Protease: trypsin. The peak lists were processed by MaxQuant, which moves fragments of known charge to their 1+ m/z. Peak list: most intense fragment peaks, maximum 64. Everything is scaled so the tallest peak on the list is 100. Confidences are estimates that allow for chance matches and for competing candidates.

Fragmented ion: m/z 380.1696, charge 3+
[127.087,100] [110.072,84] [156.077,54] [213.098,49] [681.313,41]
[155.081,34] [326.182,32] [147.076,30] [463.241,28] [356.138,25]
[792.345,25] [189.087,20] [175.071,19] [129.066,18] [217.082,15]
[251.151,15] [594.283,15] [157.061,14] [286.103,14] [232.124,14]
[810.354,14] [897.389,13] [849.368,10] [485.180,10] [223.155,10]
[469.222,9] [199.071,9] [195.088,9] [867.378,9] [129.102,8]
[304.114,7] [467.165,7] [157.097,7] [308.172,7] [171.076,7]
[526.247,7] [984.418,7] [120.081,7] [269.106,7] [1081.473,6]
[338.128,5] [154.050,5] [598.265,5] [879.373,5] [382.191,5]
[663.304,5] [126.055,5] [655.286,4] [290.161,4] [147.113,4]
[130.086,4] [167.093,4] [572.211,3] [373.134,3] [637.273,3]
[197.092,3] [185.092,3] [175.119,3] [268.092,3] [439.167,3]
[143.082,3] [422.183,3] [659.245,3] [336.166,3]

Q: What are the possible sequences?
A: GPSSESMHIGH (firm)

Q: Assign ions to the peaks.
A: 110.07 imm. H, 127.09 a2, 147.08 int(SS-CO), 155.08 b2, 156.08 y1, 157.06 int(SS-H2O), 157.10 int(PS-CO), 175.07 int(SS), 185.09 int(PS), 189.09 int(SE-CO), 195.09 y2-H2O, 199.07 int(SE-H2O), 213.10 y2, 217.08 int(SE), 223.16 int(HI-CO), 232.12 y4^2, 251.15 int(HI), 269.11 int(MH), 286.10 int(SSE-H2O), 304.11 int(SSE), 308.17 y3-H2O, 326.18 y3, 338.13 int(SMH-H2O), 356.14 int(SMH), 382.19 int(MHI), 463.24 y4, 469.22 int(SMHI), 485.18 int(ESMH), 594.28 y5, 663.30 y6-H2O, 681.31 y6, 792.35 y7-H2O, 810.35 y7, 879.37 y8-H2O, 897.39 y8, 984.42 y9, 1081.47 y10

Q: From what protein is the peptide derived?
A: Tryptophan--tRNA ligase, cytoplasmic (LOC118275475, A0A9R0EPW0, Spodoptera frugiperda), residues 96 to 106 (shared; other genes: 2).